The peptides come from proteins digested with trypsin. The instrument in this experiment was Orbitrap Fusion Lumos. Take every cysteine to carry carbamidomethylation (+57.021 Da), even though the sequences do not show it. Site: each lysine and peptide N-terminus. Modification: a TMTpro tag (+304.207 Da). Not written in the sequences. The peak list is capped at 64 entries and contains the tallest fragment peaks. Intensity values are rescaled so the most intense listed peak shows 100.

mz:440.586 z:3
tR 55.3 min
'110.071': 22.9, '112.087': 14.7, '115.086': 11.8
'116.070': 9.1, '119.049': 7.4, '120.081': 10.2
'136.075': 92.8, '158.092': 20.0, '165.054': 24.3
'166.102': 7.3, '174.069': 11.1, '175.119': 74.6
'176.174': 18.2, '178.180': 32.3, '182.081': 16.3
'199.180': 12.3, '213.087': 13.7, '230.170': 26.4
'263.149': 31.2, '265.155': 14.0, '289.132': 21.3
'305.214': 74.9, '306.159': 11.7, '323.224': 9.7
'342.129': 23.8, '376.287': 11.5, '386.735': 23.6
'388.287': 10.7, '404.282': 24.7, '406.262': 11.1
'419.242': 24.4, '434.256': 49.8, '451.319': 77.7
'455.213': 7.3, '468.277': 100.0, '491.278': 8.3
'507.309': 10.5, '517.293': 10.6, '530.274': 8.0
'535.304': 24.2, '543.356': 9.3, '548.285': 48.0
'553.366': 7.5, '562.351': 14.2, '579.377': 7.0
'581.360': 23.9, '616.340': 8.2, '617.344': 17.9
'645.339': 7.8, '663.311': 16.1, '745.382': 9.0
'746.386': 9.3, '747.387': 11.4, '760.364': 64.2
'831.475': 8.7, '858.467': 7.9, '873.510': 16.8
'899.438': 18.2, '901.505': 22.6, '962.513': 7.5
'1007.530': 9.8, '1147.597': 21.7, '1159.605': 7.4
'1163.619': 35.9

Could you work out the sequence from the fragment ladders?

The neutral mass is 1318.736 Da for the 3+ precursor at m/z 440.586.

y ions, from the C-terminus, starting at water plus a proton (19.018):
y1 175.119: +156.101 = R
y2 306.159: +131.040 = M
y3 419.242: +113.083 = L/I
y4 548.285: +129.043 = E
y5 663.311: +115.026 = D
y6 760.364: +97.053 = P
Difference between MH+ and the last y ion: 559.38 = a gap (could be R + V, after taking off the terminal +304.21, in either order)

We read the b series from the N-terminus, starting from a proton (1.007):
b1 404.282: +403.275 = V with the terminal +304.21
b? 901.505: +497.223 = a gap, not read here
Spacing between the final b ion and MH+ minus water: 400.23 = a gap, not read here

Given the precursor mass, the b ion at 404.282 and the y ion at 760.364 break bonds that are 156.10 apart: R

VRPDEIMR is the matched peptide, and its calculated mass is 1318.735 Da. The steps do not tell L from I, so the letters chosen there are not shown by the ladders.

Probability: 99%
Peak annotations:
112.09,imm. R-NH3
158.09,y1-NH3
175.12,y1
289.13,y2-NH3
305.21,intact tag
306.16,y2
342.13,internal-PDE
376.29,a1
386.74,b4^2
404.28,b1
419.24,y3
455.21,internal-PDEI
530.27,y4-H2O
543.36,b2-NH3
548.29,y4
663.31,y5
760.36,y6
873.51,a5
899.44,y7-NH3
901.51,b5